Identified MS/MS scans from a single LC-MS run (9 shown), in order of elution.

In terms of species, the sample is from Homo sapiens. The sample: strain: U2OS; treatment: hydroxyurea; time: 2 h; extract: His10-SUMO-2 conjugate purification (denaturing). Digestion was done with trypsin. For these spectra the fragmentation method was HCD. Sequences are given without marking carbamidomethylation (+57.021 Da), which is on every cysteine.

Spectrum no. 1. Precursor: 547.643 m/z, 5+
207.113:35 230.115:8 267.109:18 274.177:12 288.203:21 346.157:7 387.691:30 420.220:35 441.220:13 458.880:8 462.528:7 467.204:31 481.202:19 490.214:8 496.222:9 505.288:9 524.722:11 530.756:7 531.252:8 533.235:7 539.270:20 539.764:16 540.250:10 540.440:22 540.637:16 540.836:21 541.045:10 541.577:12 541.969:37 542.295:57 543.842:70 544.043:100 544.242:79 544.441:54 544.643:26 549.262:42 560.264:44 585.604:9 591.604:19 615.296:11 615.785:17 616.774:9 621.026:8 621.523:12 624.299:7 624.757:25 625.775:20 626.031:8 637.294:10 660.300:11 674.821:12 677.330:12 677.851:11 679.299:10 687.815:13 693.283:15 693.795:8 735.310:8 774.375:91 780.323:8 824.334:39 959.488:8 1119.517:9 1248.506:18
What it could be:
1) SFDRCTGHSAEHTQCGKPQESTGR with an M+1 precursor (90%)
Species: Homo sapiens | Order taken from the database: S1-G7, A10-E11, G16-K17, S21-R24
Matched peaks:
207.113 35 a2
230.115 8 int(TQ)
267.109 18 int(EH)
274.177 12 ?
288.203 21 ?
346.157 7 int(CGK)
387.691 30 y7++
420.220 35 y4
441.220 13 ?
458.880 8 ?
462.528 7 b12+++
467.204 31 ?
481.202 19 b8++
490.214 8 ?
496.222 9 ?
505.288 9 ?
524.722 11 b9++
530.756 7 ?
531.252 8 y5-H2O
533.235 7 ?
539.270 20 ?
539.764 16 ?
540.250 10 ?
540.440 22 ?
540.637 16 ?
540.836 21 ?
541.045 10 ?
541.577 12 ?
541.969 37 ?
542.295 57 ?
543.842 70 p-H2O^5
544.043 100 p-NH3^5
544.242 79 p-NH3^5 isotope
544.441 54 p-NH3^5 2nd isotope
544.643 26 p-NH3^5 3rd isotope
549.262 42 y5
560.264 44 y10++
585.604 9 ?
591.604 19 y16+++
615.296 11 y11-H2O++
615.785 17 y11-NH3++
616.774 9 ?
621.026 8 ?
621.523 12 ?
624.299 7 y11++
624.757 25 b11++
625.775 20 ?
626.031 8 ?
637.294 10 y17+++
660.300 11 y6-NH3
674.821 12 y12++
677.330 12 y6
677.851 11 ?
679.299 10 ?
687.815 13 ?
693.283 15 b12++
693.795 8 ?
735.310 8 ?
774.375 91 y7
780.323 8 ?
824.334 39 b7
959.488 8 y9
1119.517 9 y10
1248.506 18 b11

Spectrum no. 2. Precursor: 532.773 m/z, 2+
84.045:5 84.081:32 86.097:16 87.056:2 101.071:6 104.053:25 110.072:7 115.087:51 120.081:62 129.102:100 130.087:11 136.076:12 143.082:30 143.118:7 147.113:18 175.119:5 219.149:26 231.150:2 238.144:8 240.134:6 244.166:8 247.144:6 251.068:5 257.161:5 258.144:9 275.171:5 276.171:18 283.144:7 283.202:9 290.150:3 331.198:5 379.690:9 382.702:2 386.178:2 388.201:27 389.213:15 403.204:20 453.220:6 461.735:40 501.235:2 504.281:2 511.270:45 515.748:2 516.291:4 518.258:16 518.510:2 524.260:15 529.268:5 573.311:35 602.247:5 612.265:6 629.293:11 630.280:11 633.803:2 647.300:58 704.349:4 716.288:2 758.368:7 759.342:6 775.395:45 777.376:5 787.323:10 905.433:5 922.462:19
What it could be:
1) [Carbamyl]-VFKEENQK (99%)
Species: Homo sapiens | Order taken from the database: none
Matched peaks:
84.045 5 imm. E-H2O
84.081 32 imm. K-NH3
86.097 16 ?
87.056 2 imm. N
101.071 6 imm. Q
104.053 25 ?
110.072 7 ?
115.087 51 a1
120.081 62 imm. F
129.102 100 y1-H2O
130.087 11 y1-NH3
136.076 12 ?
143.082 30 b1
143.118 7 ?
147.113 18 y1
175.119 5 ?
219.149 26 ?
231.150 2 ?
238.144 8 ?
240.134 6 ?
244.166 8 ?
247.144 6 ?
251.068 5 ?
257.161 5 y2-H2O
258.144 9 y2-NH3
275.171 5 y2
276.171 18 int(FK)
283.144 7 ?
283.202 9 ?
290.150 3 b2
331.198 5 ?
379.690 9 y6-NH3++
382.702 2 ?
386.178 2 ?
388.201 27 y6++
389.213 15 y3
403.204 20 ?
453.220 6 y7-NH3++
461.735 40 y7++
501.235 2 y4-NH3
504.281 2 ?
511.270 45 ?
515.748 2 ?
516.291 4 ?
518.258 16 y4
518.510 2 ?
524.260 15 p-NH3++
529.268 5 ?
573.311 35 ?
602.247 5 ?
612.265 6 ?
629.293 11 y5-H2O
630.280 11 y5-NH3
633.803 2 ?
647.300 58 y5
704.349 4 ?
716.288 2 ?
758.368 7 y6-NH3
759.342 6 ?
775.395 45 y6
777.376 5 ?
787.323 10 ?
905.433 5 y7-NH3
922.462 19 y7

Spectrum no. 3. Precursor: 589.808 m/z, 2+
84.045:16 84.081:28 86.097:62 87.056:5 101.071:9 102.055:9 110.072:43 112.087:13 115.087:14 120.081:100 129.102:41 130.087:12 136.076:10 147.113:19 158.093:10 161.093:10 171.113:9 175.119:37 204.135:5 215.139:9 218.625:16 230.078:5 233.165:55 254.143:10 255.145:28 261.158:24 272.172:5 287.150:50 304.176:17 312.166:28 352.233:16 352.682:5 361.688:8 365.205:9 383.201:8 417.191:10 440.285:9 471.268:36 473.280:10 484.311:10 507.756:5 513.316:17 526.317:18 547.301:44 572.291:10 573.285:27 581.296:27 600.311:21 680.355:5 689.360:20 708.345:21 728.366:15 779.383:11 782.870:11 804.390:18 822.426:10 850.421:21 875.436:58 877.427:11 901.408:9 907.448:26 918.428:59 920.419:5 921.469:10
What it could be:
1) FRFQEAAGPR (99%)
Species: Homo sapiens | Order taken from the database: F1-R2
Matched peaks:
84.045 16 imm. E-H2O
84.081 28 ?
86.097 62 ?
87.056 5 ?
101.071 9 imm. Q
102.055 9 imm. E
110.072 43 ?
112.087 13 imm. R-NH3
115.087 14 ?
120.081 100 imm. F
129.102 41 ?
130.087 12 ?
136.076 10 ?
147.113 19 ?
158.093 10 y1-NH3
161.093 10 ?
171.113 9 ?
175.119 37 y1
204.135 5 ?
215.139 9 ?
218.625 16 ?
230.078 5 ?
233.165 55 ?
254.143 10 ?
255.145 28 y2-NH3
261.158 24 ?
272.172 5 y2
287.150 50 b2-NH3
304.176 17 b2
312.166 28 y3-NH3
352.233 16 ?
352.682 5 ?
361.688 8 ?
365.205 9 ?
383.201 8 y4-NH3
417.191 10 ?
440.285 9 ?
471.268 36 y5
473.280 10 ?
484.311 10 ?
507.756 5 y9-NH3++
513.316 17 ?
526.317 18 ?
547.301 44 ?
572.291 10 ?
573.285 27 ?
581.296 27 p-NH3++
600.311 21 y6
680.355 5 a5
689.360 20 ?
708.345 21 b5
728.366 15 y7
779.383 11 b6
782.870 11 ?
804.390 18 ?
822.426 10 a7
850.421 21 b7
875.436 58 y8
877.427 11 ?
901.408 9 ?
907.448 26 b8
918.428 59 ?
920.419 5 ?
921.469 10 ?

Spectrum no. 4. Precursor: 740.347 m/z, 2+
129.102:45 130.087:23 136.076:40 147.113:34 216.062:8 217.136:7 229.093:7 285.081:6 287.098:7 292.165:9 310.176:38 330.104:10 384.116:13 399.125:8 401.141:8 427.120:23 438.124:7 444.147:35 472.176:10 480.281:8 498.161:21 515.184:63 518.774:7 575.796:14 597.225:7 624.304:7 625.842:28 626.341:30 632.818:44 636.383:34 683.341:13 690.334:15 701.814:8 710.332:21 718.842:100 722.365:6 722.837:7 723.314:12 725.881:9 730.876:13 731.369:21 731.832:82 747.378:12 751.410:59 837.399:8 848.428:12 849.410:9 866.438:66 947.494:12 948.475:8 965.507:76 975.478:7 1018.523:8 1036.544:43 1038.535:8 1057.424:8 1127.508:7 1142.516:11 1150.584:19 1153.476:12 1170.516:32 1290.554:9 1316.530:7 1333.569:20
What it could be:
1) [Carbamyl]-GDNNAVDDRGLYK (99%)
Order taken from the database: none
Matched peaks:
129.102 45 y1-H2O
130.087 23 y1-NH3
136.076 40 imm. Y
147.113 34 y1
216.062 8 b2
217.136 7 ?
229.093 7 int(NN)
285.081 6 ?
287.098 7 ?
292.165 9 y2-H2O
310.176 38 y2
330.104 10 b3
384.116 13 ?
399.125 8 ?
401.141 8 ?
427.120 23 b4-NH3
438.124 7 ?
444.147 35 b4
472.176 10 ?
480.281 8 y4
498.161 21 b5-NH3
515.184 63 b5
518.774 7 y9++
575.796 14 y10++
597.225 7 b6-NH3
624.304 7 y11-NH3++
625.842 28 ?
626.341 30 ?
632.818 44 y11++
636.383 34 y5
683.341 13 ?
690.334 15 y12++
701.814 8 ?
710.332 21 ?
718.842 100 ?
722.365 6 ?
722.837 7 ?
723.314 12 ?
725.881 9 ?
730.876 13 ?
731.369 21 ?
731.832 82 p-NH3++
747.378 12 ?
751.410 59 y6
837.399 8 ?
848.428 12 y7-H2O
849.410 9 y7-NH3
866.438 66 y7
947.494 12 y8-H2O
948.475 8 y8-NH3
965.507 76 y8
975.478 7 ?
1018.523 8 y9-H2O
1036.544 43 y9
1038.535 8 ?
1057.424 8 b10
1127.508 7 ?
1142.516 11 a11
1150.584 19 y10
1153.476 12 ?
1170.516 32 b11
1290.554 9 ?
1316.530 7 ?
1333.569 20 b12

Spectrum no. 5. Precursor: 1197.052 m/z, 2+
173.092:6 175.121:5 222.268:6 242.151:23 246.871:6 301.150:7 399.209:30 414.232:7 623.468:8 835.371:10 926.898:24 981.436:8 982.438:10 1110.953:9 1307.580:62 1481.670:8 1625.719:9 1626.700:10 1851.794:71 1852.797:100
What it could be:
1) LQTAQPEGSSSPPMFSFSDHSR (90%)
Species: Homo sapiens | Order taken from the database: L1-Q2, T3-A4, P6-E7, G8-S9, P12-M14, S16-D19, H20-S21
Matched peaks:
173.092 6 int(TA)
175.121 5 y1
222.268 6 ?
242.151 23 b2
246.871 6 ?
301.150 7 int(QTA)
399.209 30 y3
414.232 7 b4
623.468 8 ?
835.371 10 y7
926.898 24 ?
981.436 8 y18-H2O++
982.438 10 y8
1110.953 9 ?
1307.580 62 y11
1481.670 8 y13
1625.719 9 y15
1626.700 10 ?
1851.794 71 y17
1852.797 100 y17 isotope

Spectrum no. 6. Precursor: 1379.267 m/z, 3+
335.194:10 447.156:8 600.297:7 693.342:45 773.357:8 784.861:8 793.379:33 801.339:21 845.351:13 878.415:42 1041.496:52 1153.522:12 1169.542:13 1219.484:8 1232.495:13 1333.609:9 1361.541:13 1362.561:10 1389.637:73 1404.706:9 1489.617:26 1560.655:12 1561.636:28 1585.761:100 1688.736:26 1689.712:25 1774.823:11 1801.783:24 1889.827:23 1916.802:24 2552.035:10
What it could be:
1) TSDSSSHVSQSEEQAQIDAEMDSTPVGYQYGQGSDVTSK (90%)
Species: Homo sapiens | Order taken from the database: T1-V8, S9-E12, Q16-I17, A19-T24, P25-V26, G27-Y28, G31-Q32, G33-V36, T37-K39
Matched peaks:
335.194 10 y3
447.156 8 int(DAEM)
600.297 7 ?
693.342 45 y7
773.357 8 ?
784.861 8 y15-NH3++
793.379 33 y15++
801.339 21 b8
845.351 13 ?
878.415 42 y9
1041.496 52 y10
1153.522 12 ?
1169.542 13 y11
1219.484 8 ?
1232.495 13 b12
1333.609 9 ?
1361.541 13 b13
1362.561 10 ?
1389.637 73 y13
1404.706 9 ?
1489.617 26 b14
1560.655 12 b15
1561.636 28 ?
1585.761 100 y15
1688.736 26 ?
1689.712 25 ?
1774.823 11 ?
1801.783 24 b17
1889.827 23 ?
1916.802 24 b18
2552.035 10 ?

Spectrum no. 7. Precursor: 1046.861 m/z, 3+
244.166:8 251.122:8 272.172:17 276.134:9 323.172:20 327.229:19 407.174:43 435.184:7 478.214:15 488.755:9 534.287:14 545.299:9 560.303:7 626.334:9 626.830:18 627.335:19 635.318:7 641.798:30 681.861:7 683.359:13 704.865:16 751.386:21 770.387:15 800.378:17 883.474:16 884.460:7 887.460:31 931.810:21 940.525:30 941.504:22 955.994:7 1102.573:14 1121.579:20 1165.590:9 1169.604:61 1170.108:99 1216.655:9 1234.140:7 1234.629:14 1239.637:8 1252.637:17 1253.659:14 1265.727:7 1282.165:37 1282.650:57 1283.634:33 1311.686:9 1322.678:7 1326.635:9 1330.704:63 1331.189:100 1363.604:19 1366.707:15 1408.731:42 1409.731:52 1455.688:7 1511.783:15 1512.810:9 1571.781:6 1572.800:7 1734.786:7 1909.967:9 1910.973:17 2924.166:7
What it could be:
1) MFQAPPGAPPPHPQ[Deamidated]LYPGGTGGVLSGPPMGPK (90%)
Species: Homo sapiens | Order taken from the database: M1-Q3, G7-A8, P10-H12, P13-L15, G18-V23, P27-G30, P31-K32
Matched peaks:
244.166 8 y2
251.122 8 a2
272.172 17 ?
276.134 9 int(FQ)
323.172 20 int(APPG)
327.229 19 ?
407.174 43 b3
435.184 7 ?
478.214 15 b4
488.755 9 ?
534.287 14 ?
545.299 9 ?
560.303 7 ?
626.334 9 y6
626.830 18 ?
627.335 19 ?
635.318 7 ?
641.798 30 ?
681.861 7 ?
683.359 13 y7
704.865 16 y16++
751.386 21 ?
770.387 15 y8
800.378 17 b8
883.474 16 y9
884.460 7 ?
887.460 31 ?
931.810 21 ?
940.525 30 ?
941.504 22 ?
955.994 7 y20++
1102.573 14 ?
1121.579 20 y23++
1165.590 9 ?
1169.604 61 ?
1170.108 99 y24++
1216.655 9 ?
1234.140 7 y26++
1234.629 14 ?
1239.637 8 ?
1252.637 17 ?
1253.659 14 ?
1265.727 7 ?
1282.165 37 ?
1282.650 57 y27++
1283.634 33 ?
1311.686 9 y15
1322.678 7 y28-NH3++
1326.635 9 ?
1330.704 63 ?
1331.189 100 y28++
1363.604 19 ?
1366.707 15 y29++
1408.731 42 y16
1409.731 52 y16 isotope
1455.688 7 ?
1511.783 15 ?
1512.810 9 ?
1571.781 6 y17
1572.800 7 ?
1734.786 7 ?
1909.967 9 ?
1910.973 17 y20
2924.166 7 ?

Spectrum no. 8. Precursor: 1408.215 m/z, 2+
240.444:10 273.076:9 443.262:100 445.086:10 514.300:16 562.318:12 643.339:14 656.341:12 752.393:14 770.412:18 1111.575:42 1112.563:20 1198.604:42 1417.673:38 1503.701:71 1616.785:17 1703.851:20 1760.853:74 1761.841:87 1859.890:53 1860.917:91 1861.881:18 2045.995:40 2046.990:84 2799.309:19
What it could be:
1) LSAQGQAISVVGSLSSMSPLEEEAPQAK with an M+1 precursor (90%)
Species: Homo sapiens | Order taken from the database: L1-A7, S9-V10, G12-S13, S15-M17, P19-E22, P25-K28
Matched peaks:
240.444 10 ?
273.076 9 ?
443.262 100 y4
445.086 10 ?
514.300 16 y5
562.318 12 ?
643.339 14 y6
656.341 12 b7
752.393 14 b8-NH3
770.412 18 ?
1111.575 42 y10
1112.563 20 ?
1198.604 42 y11
1417.673 38 ?
1503.701 71 y14
1616.785 17 y15
1703.851 20 b18
1760.853 74 y17
1761.841 87 y17 isotope
1859.890 53 y18
1860.917 91 ?
1861.881 18 ?
2045.995 40 y20
2046.990 84 y20 isotope
2799.309 19 ?

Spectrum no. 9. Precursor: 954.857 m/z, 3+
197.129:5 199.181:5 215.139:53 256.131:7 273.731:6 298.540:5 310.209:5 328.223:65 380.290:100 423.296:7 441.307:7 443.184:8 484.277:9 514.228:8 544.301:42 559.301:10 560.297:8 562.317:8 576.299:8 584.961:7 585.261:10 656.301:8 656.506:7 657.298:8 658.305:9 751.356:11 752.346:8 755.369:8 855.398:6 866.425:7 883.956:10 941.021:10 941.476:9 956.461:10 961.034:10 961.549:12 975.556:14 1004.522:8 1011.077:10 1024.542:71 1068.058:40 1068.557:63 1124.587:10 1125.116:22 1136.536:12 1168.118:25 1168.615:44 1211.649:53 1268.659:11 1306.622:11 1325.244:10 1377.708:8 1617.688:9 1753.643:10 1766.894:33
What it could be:
1) TLLISSLSPALPAEHLEDRLFHQFK (90%)
Species: Homo sapiens | Order taken from the database: T1-L2, P9-L11, P12-D18, R19-F21, H22-K25
Matched peaks:
197.129 5 b2-H2O
199.181 5 ?
215.139 53 b2
256.131 7 int(SPA)
273.731 6 ?
298.540 5 ?
310.209 5 b3-H2O
328.223 65 b3
380.290 100 ?
423.296 7 b4-H2O
441.307 7 b4
443.184 8 ?
484.277 9 ?
514.228 8 ?
544.301 42 ?
559.301 10 y4
560.297 8 ?
562.317 8 ?
576.299 8 ?
584.961 7 ?
585.261 10 ?
656.301 8 ?
656.506 7 ?
657.298 8 ?
658.305 9 ?
751.356 11 ?
752.346 8 ?
755.369 8 ?
855.398 6 ?
866.425 7 ?
883.956 10 y14++
941.021 10 ?
941.476 9 ?
956.461 10 ?
961.034 10 ?
961.549 12 ?
975.556 14 y7
1004.522 8 ?
1011.077 10 ?
1024.542 71 y17++
1068.058 40 y18++
1068.557 63 y18++ isotope
1124.587 10 y19++
1125.116 22 ?
1136.536 12 ?
1168.118 25 y20++
1168.615 44 y20++ isotope
1211.649 53 ?
1268.659 11 ?
1306.622 11 ?
1325.244 10 ?
1377.708 8 ?
1617.688 9 ?
1753.643 10 ?
1766.894 33 y14